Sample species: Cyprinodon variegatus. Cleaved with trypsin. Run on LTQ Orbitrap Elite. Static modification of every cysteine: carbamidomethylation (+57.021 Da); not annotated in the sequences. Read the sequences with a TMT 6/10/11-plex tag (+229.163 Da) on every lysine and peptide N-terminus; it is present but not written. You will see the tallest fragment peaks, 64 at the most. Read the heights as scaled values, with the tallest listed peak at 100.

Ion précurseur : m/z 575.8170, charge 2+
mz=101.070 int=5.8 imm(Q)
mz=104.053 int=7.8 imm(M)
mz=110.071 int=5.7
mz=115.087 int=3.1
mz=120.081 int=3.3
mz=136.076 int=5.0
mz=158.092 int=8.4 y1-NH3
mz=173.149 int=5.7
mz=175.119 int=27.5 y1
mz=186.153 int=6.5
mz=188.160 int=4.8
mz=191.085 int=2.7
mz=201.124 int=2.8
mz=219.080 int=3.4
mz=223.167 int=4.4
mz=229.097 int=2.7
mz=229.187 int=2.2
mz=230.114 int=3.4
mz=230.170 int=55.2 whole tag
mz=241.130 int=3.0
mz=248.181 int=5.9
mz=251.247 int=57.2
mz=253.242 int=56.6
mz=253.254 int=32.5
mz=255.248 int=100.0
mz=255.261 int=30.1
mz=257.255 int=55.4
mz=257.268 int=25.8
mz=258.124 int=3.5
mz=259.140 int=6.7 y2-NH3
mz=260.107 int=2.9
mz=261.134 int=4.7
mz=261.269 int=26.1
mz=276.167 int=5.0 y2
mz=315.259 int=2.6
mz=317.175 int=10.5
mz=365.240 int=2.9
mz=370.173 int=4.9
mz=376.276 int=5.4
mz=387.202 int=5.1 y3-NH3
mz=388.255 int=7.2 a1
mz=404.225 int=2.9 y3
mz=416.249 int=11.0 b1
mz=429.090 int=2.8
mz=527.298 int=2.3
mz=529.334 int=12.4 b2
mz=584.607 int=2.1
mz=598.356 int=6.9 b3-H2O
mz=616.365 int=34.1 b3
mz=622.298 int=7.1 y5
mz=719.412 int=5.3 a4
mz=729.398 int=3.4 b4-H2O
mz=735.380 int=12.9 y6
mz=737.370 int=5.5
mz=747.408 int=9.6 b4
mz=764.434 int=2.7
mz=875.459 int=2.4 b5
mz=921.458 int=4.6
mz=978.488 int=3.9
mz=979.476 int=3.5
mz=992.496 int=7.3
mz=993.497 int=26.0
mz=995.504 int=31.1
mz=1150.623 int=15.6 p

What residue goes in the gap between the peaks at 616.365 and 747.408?
gap=131.043; residue=methionine (M); residue mass=131.040

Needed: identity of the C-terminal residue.
R (arginine).

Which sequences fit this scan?
1) WLSMQTR 0.99

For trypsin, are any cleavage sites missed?
Missed sites: 0.

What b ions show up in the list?
b1, b2, b3, b4 and b5.

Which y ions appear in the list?
y1, y2, y3, y5 and y6.